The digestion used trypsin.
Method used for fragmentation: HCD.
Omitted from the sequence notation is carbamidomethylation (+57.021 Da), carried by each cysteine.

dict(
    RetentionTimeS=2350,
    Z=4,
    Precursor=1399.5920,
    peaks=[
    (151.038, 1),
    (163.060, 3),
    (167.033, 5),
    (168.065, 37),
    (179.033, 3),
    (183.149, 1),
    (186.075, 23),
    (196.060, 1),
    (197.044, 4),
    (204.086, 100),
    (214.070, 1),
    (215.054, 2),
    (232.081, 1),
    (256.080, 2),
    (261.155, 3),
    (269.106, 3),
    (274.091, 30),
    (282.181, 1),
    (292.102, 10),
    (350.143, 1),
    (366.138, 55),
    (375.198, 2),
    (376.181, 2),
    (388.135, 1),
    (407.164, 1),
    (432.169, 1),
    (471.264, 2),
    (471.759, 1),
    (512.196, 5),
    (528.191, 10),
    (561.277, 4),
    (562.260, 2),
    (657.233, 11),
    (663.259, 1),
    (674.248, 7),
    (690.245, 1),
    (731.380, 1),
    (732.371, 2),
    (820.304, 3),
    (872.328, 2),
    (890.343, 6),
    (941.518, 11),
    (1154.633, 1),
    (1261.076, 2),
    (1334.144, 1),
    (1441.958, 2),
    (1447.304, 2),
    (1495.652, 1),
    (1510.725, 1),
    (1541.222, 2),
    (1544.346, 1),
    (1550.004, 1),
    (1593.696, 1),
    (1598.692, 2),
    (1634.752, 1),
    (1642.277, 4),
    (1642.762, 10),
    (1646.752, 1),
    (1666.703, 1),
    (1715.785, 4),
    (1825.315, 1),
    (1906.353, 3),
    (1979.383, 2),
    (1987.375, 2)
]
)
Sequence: no reliable match
Precursor neutral mass: 5594.339 Da